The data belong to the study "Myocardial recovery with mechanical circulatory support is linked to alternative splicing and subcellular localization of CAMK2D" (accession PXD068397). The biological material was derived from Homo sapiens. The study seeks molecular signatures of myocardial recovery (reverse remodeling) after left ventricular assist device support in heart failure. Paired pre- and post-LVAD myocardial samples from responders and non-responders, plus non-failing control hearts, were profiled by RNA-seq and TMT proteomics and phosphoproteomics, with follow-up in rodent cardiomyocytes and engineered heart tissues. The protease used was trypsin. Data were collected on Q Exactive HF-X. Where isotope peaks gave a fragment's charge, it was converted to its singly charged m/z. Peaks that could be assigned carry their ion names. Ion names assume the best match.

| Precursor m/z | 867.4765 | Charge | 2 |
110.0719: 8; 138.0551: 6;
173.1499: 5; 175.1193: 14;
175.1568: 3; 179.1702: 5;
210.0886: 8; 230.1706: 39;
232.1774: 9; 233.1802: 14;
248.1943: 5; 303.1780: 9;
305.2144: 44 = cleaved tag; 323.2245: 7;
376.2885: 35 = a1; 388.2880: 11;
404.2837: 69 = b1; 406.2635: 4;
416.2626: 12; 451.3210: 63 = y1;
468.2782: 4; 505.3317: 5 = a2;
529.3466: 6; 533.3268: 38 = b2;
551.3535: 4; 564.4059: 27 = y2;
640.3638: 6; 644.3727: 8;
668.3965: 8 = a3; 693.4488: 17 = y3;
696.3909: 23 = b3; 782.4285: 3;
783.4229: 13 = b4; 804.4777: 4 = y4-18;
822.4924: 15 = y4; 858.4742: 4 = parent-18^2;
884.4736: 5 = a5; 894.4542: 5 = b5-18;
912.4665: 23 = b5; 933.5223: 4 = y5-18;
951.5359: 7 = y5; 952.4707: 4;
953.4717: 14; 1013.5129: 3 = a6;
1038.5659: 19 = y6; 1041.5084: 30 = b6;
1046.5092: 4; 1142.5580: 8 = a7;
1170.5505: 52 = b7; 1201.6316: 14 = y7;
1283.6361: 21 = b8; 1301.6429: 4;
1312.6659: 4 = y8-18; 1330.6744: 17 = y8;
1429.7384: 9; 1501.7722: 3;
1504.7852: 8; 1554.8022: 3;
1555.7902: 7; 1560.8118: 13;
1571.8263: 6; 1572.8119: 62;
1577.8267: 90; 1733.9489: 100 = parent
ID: [+304.2071]-VEYSEEELK[+304.2071]
Certainty: 99%
Other candidates: -
Molecular formula: C65[13C]14H126N12[15N]4O26; Theoretical neutral mass: 1732.9380 Da; Share of listed intensity explained: 62%; Cleavages seen: 8 of 8; Observed mass: 1732.938 Da; Residues whose order the peaks leave open: none